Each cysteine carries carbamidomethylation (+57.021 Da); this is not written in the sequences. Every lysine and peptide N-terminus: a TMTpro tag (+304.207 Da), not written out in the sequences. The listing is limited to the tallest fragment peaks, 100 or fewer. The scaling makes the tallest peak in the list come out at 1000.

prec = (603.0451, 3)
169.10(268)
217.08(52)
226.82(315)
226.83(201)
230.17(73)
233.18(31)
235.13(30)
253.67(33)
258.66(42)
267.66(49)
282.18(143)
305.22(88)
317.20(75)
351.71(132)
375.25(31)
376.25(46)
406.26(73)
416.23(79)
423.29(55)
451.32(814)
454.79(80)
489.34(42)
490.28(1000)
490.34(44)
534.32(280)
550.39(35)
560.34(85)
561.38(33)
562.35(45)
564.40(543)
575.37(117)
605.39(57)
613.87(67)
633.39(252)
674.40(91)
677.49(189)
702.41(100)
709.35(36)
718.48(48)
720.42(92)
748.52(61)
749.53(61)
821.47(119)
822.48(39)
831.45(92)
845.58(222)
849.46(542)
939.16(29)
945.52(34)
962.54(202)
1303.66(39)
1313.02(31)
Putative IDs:
1. TQVSELPAIIK - 99%
PTMs: only the fixed ones
Elemental formula: C70[13C]14H145N15[15N]4O23
Theoretical neutral mass: 1806.1112 Da
Mass error: +1.3 ppm
Bond coverage: 10 of 10
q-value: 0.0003
Ions assigned:
169.10,PA internal
217.08,SE internal
282.18,LPA internal
305.22,tag ion
406.26,b1
423.29,y5++
451.32,y1
534.32,b2
564.40,y2
605.39,a3
633.39,b3
677.49,y3
702.41,b4-H2O
720.42,b4
748.52,y4
821.47,a5
831.45,b5-H2O
845.58,y5
849.46,b5
945.52,b6-NH3
962.54,b6

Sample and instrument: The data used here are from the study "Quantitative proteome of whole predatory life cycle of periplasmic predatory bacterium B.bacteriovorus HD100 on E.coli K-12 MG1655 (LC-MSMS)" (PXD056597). Species sampled: Bdellovibrio bacteriovorus HD100. Conditions of this sample: strain: HD100 and K-12 MG1655; material: cell pellet; genotype: wild type; medium: Ca/HEPES buffer. Protease: trypsin. These spectra were measured on Orbitrap Fusion Lumos.